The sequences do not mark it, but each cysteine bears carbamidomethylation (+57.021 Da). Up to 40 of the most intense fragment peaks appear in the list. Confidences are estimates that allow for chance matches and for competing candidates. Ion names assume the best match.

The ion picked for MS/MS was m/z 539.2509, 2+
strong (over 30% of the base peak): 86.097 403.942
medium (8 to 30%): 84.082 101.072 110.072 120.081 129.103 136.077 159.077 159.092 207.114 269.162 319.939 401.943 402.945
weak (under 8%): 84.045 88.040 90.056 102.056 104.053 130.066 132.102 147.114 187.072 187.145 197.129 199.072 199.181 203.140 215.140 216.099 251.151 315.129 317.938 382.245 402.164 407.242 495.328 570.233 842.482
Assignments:
90.06  y1
203.14  y2
187.07  b2
315.13  b3
402.16  b4
570.23  b5-H2O
88.04  a1
159.08  a2
84.05  imm(Q-NH3)
86.10  imm(L/I)
101.07  imm(Q)
159.09  imm(W)
Peptide matches:
1. DAQSWADTLA - 75%

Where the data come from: Taxonomy: Nematostella vectensis. Sample details: material: whole polyps (3 females pooled); strain: North Carolina population; treatment: control (20 °C, normal conditions). Proteolysis: trypsin. The instrument was Q Exactive, and the fragmentation method was HCD.